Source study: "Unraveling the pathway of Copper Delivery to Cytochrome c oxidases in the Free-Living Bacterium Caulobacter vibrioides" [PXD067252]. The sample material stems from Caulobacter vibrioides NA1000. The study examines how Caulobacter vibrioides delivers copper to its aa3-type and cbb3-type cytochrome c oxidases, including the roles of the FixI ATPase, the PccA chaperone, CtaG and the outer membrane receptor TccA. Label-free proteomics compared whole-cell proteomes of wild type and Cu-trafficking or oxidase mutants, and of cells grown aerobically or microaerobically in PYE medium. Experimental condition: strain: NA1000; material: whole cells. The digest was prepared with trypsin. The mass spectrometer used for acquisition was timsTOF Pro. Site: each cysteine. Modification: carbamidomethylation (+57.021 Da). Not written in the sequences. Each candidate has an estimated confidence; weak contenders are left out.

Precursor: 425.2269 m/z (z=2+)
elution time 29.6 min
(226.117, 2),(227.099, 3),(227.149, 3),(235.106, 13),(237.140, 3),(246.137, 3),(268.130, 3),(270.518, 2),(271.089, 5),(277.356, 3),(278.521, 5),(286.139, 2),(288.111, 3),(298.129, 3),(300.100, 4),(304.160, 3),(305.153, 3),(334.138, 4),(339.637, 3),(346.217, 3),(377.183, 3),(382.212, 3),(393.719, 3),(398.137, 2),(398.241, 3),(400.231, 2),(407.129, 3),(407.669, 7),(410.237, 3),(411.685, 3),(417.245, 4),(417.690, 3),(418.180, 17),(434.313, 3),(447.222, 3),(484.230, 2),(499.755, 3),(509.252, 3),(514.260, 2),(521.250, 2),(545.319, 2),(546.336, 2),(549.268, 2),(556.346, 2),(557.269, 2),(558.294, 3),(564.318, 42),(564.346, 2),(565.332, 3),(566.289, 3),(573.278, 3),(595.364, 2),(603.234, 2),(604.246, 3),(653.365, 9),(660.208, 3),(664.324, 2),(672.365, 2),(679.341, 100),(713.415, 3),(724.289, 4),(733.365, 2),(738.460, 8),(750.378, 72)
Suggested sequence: VADFLER
Estimated confidence: near certain
Alternative assignments: none found
Mods: none
Explained intensity: 55%
Protein: Two-component response regulator protein (CCNA_01351, A0A0H3C6A7)
Organism: Caulobacter vibrioides
Observed mass: 848.439 Da
Residues the ladder does not order: E6-R7
Interpreted peaks: 304.160 (y2), 417.245 (y3), 564.318 (y4), 679.341 (y5), 750.378 (y6), 286.139 (b3), 268.130 (b3-H2O), 334.138 (int ADF), 447.222 (int ADFL)